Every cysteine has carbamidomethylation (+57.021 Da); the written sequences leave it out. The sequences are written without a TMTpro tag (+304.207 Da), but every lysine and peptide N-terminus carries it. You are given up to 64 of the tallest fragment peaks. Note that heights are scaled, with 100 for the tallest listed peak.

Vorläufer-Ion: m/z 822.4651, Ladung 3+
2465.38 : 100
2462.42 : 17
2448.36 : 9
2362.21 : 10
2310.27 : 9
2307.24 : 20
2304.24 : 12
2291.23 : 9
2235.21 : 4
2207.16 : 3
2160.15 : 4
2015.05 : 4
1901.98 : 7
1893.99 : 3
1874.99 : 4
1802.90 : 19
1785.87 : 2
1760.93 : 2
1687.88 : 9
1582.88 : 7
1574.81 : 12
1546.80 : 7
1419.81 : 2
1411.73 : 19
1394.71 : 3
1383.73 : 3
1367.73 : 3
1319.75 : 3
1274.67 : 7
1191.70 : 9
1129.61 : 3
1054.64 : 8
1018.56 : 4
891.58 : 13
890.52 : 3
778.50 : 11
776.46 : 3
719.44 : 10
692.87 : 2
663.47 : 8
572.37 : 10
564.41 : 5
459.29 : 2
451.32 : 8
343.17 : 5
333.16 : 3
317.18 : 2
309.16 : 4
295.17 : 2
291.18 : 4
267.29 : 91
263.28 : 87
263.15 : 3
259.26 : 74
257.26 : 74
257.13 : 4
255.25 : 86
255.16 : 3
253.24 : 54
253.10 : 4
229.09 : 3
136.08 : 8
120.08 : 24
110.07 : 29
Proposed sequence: PGIFGNQQQHYLDVIK, probability 0.99
Mods: only the fixed ones
Elemental formula: C101[13C]14H179N25[15N]4O30
Calculated monoisotopic mass: 2464.3724 Da
Precursor error: +0.4 ppm
Backbone bonds with an ion: 14 of 15
Neutral mass: 2464.373 Da
Peak labels:
2465.38 : 100 <precursor>
2462.42 : 17 <n/a>
2448.36 : 9 <n/a>
2362.21 : 10 <n/a>
2310.27 : 9 <n/a>
2307.24 : 20 <n/a>
2304.24 : 12 <n/a>
2291.23 : 9 <n/a>
2235.21 : 4 <n/a>
2207.16 : 3 <n/a>
2160.15 : 4 <n/a>
2015.05 : 4 <b15>
1901.98 : 7 <b14>
1893.99 : 3 <y13>
1874.99 : 4 <n/a>
1802.90 : 19 <b13>
1785.87 : 2 <b13-17>
1760.93 : 2 <n/a>
1687.88 : 9 <b12>
1582.88 : 7 <n/a>
1574.81 : 12 <b11>
1546.80 : 7 <a11>
1419.81 : 2 <n/a>
1411.73 : 19 <b10>
1394.71 : 3 <b10-17>
1383.73 : 3 <a10>
1367.73 : 3 <n/a>
1319.75 : 3 <y8>
1274.67 : 7 <b9>
1191.70 : 9 <y7>
1129.61 : 3 <b8-17>
1054.64 : 8 <y6>
1018.56 : 4 <b7>
891.58 : 13 <y5>
890.52 : 3 <b6>
778.50 : 11 <y4>
776.46 : 3 <b5>
719.44 : 10 <b4>
692.87 : 2 <n/a>
663.47 : 8 <y3>
572.37 : 10 <b3>
564.41 : 5 <y2>
459.29 : 2 <b2>
451.32 : 8 <y1>
343.17 : 5 <n/a>
333.16 : 3 <n/a>
317.18 : 2 <n/a>
309.16 : 4 <n/a>
295.17 : 2 <n/a>
291.18 : 4 <n/a>
267.29 : 91 <n/a>
263.28 : 87 <n/a>
263.15 : 3 <n/a>
259.26 : 74 <n/a>
257.26 : 74 <n/a>
257.13 : 4 <n/a>
255.25 : 86 <n/a>
255.16 : 3 <n/a>
253.24 : 54 <n/a>
253.10 : 4 <n/a>
229.09 : 3 <n/a>
136.08 : 8 <immonium Y>
120.08 : 24 <immonium F>
110.07 : 29 <immonium H>

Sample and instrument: Sample from Cricetulus griseus. The protease here was trypsin. Spectra from timsTOF Pro.